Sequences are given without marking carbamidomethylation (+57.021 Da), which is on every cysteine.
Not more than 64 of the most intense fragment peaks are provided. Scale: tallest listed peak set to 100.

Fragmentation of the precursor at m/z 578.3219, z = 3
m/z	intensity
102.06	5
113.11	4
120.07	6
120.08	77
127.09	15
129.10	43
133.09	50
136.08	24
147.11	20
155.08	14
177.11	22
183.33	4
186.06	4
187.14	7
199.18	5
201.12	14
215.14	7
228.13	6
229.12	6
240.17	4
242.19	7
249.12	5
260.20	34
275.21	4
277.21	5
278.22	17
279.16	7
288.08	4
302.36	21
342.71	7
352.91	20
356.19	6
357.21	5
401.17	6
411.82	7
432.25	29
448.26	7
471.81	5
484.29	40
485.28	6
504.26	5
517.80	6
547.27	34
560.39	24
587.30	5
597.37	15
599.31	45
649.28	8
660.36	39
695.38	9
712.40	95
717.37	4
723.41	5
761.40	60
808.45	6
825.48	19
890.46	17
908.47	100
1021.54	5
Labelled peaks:
| m/z | ion |
|---|---|
| 147.11 | y1 |
| 260.20 | y2 |
| 432.25 | y4 |
| 547.27 | y5 |
| 660.36 | y6 |
| 761.40 | y7 |
| 908.47 | y8 |
| 229.12 | b2 |
| 357.21 | b3 |
| 599.31 | b6 |
| 712.40 | b7 |
| 825.48 | b8 |
| 129.10 | y1-H2O |
| 242.19 | y2-H2O |
| 890.46 | y8-H2O |
| 695.38 | b7-NH3 |
| 808.45 | b8-NH3 |
| 201.12 | a2 |
| 187.14 | TL-CO internal |
| 215.14 | TL internal |
| 228.13 | NI internal |
| 249.12 | FT internal |
| 288.08 | DGD internal |
| 356.19 | AGNI internal |
| 401.17 | LDGD internal |
| 120.08 | immonium F |
What it could be:
* DLKAGNILFTLDGDIK: 99%
Modifications: none
Formula: C78H129N19O25
Taxon: Homo sapiens

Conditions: Organism(s): Homo sapiens. Sample details: material: cultured breast cancer cells. Peptides were generated by digestion with trypsin. Acquired with HCD fragmentation.